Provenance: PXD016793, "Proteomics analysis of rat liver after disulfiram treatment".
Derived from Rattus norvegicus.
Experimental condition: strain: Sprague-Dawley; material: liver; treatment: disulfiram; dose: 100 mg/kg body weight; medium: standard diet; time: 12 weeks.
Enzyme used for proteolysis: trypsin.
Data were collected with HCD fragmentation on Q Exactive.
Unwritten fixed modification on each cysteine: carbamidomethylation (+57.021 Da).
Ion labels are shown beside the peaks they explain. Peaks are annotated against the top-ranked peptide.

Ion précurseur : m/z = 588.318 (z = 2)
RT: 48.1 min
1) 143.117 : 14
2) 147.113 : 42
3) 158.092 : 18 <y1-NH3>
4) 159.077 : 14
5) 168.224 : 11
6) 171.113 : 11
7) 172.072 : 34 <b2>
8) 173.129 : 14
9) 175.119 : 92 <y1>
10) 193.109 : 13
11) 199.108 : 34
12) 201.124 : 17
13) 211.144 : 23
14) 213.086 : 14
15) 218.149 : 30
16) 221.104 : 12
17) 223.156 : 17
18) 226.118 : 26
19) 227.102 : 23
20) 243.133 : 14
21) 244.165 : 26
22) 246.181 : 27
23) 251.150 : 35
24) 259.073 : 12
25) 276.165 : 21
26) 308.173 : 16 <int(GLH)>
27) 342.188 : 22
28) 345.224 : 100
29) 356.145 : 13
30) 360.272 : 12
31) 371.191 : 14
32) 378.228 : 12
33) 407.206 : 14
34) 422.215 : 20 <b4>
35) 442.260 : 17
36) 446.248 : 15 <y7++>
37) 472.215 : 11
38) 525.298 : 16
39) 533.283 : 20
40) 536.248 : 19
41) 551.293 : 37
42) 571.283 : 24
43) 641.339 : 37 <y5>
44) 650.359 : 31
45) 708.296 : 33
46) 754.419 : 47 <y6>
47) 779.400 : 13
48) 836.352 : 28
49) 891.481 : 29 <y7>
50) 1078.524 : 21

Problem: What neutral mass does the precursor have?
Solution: Applying (m/z − 1.00728) × 2 yields 1174.621 Da.

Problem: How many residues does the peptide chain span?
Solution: 10 residues long.

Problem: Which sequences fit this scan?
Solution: NGLHLSEHIR, near certain

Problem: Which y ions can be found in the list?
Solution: y1, y5, y6 and y7.